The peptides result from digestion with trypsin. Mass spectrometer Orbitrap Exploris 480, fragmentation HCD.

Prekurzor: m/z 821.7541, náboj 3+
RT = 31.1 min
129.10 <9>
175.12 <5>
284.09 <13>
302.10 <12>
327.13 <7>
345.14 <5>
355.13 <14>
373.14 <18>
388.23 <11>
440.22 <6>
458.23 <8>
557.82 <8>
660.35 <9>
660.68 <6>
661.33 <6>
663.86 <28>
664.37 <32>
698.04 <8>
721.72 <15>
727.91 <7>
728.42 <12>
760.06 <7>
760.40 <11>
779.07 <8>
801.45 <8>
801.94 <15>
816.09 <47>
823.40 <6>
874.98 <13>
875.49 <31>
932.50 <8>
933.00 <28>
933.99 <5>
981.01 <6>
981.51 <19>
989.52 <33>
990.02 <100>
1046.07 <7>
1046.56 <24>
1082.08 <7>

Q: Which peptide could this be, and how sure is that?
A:
* EGDAINDFFKPDRVVVGTDNVR, 99%

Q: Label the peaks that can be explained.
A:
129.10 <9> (?)
175.12 <5> (y1)
284.09 <13> (b3-H2O)
302.10 <12> (b3)
327.13 <7> (?)
345.14 <5> (a4)
355.13 <14> (b4-H2O)
373.14 <18> (b4)
388.23 <11> (y3)
440.22 <6> (?)
458.23 <8> (?)
557.82 <8> (y10^2+)
660.35 <9> (?)
660.68 <6> (?)
661.33 <6> (y6)
663.86 <28> (y12^2+)
664.37 <32> (y12^2+ isotope)
698.04 <8> (?)
721.72 <15> (?)
727.91 <7> (y13^2+)
728.42 <12> (y13^2+ isotope)
760.06 <7> (?)
760.40 <11> (y7)
779.07 <8> (?)
801.45 <8> (y14^2+)
801.94 <15> (?)
816.09 <47> (?)
823.40 <6> (?)
874.98 <13> (y15^2+)
875.49 <31> (?)
932.50 <8> (y16^2+)
933.00 <28> (?)
933.99 <5> (?)
981.01 <6> (?)
981.51 <19> (?)
989.52 <33> (y17^2+)
990.02 <100> (?)
1046.07 <7> (?)
1046.56 <24> (?)
1082.08 <7> (?)

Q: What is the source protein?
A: UDP-glucose 6-dehydrogenase (C3Y92_12650, A0A4P6I2H5, Solidesulfovibrio carbinolicus), residues 158 to 179.

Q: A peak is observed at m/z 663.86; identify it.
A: m/z 663.86 is assigned as y12^2+, that is, the last 12 residues (PDRVVVGTDNVR), charge 2+.